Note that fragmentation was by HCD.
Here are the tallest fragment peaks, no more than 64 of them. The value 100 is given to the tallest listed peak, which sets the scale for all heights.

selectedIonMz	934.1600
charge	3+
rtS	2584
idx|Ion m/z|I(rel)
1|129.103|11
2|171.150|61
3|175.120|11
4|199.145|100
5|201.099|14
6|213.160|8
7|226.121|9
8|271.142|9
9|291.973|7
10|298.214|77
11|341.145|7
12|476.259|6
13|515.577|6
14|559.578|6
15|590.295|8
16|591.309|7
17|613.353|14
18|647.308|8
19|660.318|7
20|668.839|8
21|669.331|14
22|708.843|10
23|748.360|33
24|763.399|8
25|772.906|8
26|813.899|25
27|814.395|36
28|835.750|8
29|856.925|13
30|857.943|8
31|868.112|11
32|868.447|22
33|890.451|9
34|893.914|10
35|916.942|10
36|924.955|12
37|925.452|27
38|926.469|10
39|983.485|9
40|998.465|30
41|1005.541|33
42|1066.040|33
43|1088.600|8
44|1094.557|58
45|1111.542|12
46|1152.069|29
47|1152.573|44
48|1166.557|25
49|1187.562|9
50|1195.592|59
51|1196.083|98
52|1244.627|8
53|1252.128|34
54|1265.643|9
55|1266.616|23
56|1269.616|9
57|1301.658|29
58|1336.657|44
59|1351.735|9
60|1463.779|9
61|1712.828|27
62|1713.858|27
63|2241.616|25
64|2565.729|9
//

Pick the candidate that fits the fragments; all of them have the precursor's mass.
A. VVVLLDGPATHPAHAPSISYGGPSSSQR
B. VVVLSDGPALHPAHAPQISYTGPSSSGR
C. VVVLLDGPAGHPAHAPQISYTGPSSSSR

Answer: B, VVVLSDGPALHPAHAPQISYTGPSSSGR. The counts of b and y ions that match are 6 for A, 21 for B and 7 for C.

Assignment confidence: strong, 90%
What each peak is: y1 +R (175.12) | y6 (590.30) | y7 +G (647.31) | y8 +T (748.36) | y10 +SY (998.47) | y11 +I (1111.54) | y13 +PQ (1336.66) | y13++ (668.84) | y17 (1712.83) | y17++ (856.93) | y18++ +H (925.45) | y21++ +PAL (1066.04) | y22++ +G (1094.56) | y23++ +D (1152.07) | y24++ +S (1195.59) | y25++ +L (1252.13) | y26++ +V (1301.66) | y26+++ (868.11) | b2 +VV (199.15) | b3 +V (298.21) | b6 +LSD (613.35) | b11 (1088.60) | y13-NH3++ (660.32) | y18-NH3++ (916.94) | a2 (171.15) | int VL (213.16) | int PQ (226.12) | int DGPA (341.15) | y26+++ iso1 (868.45) | y23++ iso1 (1152.57)